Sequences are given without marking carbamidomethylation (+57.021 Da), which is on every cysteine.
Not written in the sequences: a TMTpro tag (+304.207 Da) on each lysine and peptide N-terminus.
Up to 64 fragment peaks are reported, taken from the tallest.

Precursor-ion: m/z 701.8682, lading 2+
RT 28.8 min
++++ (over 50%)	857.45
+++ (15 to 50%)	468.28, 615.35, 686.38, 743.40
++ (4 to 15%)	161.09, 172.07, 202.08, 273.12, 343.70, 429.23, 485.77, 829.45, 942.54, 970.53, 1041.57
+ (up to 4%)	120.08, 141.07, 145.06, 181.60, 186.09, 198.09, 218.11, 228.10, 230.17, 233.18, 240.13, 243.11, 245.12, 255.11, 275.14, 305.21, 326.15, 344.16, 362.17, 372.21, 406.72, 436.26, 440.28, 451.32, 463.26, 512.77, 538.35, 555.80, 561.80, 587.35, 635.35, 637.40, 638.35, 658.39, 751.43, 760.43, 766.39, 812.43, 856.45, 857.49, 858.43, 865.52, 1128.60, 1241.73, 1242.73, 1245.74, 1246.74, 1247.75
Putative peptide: YFAGNLASGGAA
Probability correct: 99%
Other possibilities: none close
Monoisotopic mass: 1401.7213 Da; Error: +0.4 ppm; Explained intensity: 75%; Bonds covered: 10 of 11; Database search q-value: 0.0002; Specificity: one end was not made by the enzyme; Residues whose order the peaks leave open: none
Peaks accounted for: 120.08 = Imm-F, 145.06 = internal SG, 161.09 = y2, 172.07 = internal GN, 186.09 = internal GGA, 202.08 = internal SGG, 218.11 = y3, 243.11 = internal AGN, 273.12 = internal ASGG, 275.14 = y4, 305.21 = intact tag, 344.16 = y5-H2O, 362.17 = y5, 440.28 = a1, 468.28 = b1, 587.35 = a2, 615.35 = b2, 658.39 = a3, 686.38 = b3, 743.40 = b4, 829.45 = a5, 857.45 = b5, 942.54 = a6, 970.53 = b6, 1041.57 = b7, 1128.60 = b8

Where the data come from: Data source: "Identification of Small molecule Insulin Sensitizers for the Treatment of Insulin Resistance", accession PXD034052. Sample species: Mus musculus. Experimental condition: multiplex: pooled TMTpro-16plex channels of mixed experimental conditions. The peptides result from digestion with trypsin. Peptides were fragmented with HCD and the spectra were recorded on Orbitrap Eclipse.